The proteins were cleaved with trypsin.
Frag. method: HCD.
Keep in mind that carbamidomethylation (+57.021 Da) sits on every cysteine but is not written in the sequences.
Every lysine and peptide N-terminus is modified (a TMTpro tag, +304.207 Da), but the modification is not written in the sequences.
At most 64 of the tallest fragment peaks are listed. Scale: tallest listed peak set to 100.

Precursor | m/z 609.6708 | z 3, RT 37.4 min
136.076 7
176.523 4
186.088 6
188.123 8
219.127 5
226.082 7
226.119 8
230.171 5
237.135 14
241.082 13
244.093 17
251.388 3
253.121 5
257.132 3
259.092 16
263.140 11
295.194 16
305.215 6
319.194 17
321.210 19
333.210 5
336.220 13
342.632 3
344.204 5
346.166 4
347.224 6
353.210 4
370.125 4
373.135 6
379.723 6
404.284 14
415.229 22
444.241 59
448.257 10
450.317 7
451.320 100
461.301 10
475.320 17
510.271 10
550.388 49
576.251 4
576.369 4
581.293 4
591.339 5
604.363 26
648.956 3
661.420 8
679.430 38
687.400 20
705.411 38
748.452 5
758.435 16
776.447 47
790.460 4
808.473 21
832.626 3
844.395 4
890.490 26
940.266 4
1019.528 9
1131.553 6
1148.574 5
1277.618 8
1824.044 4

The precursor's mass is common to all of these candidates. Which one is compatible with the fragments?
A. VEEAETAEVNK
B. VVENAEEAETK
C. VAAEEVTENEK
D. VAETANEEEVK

D. b and y ions matched in the spectrum: 2 for A, 2 for B, 3 for C and 13 for D.

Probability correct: 0.99
Matched peaks: 451.320 y1 | 550.388 y2 | 679.430 y3 | 808.473 y4 | 404.284 b1 | 475.320 b2 | 604.363 b3 | 705.411 b4 | 776.447 b5 | 890.490 b6 | 1019.528 b7 | 1148.574 b8 | 1277.618 b9 | 661.420 y3-H2O | 790.460 y4-H2O | 687.400 b4-H2O | 758.435 b5-H2O | 1131.553 b8-NH3 | 576.369 a3 | 748.452 a5 | 186.088 int(AN) | 226.082 int(NE-H2O) | 241.082 int(EE-H2O) | 244.093 int(NE) | 259.092 int(EE) | 373.135 int(NEE) | 305.215 intact tag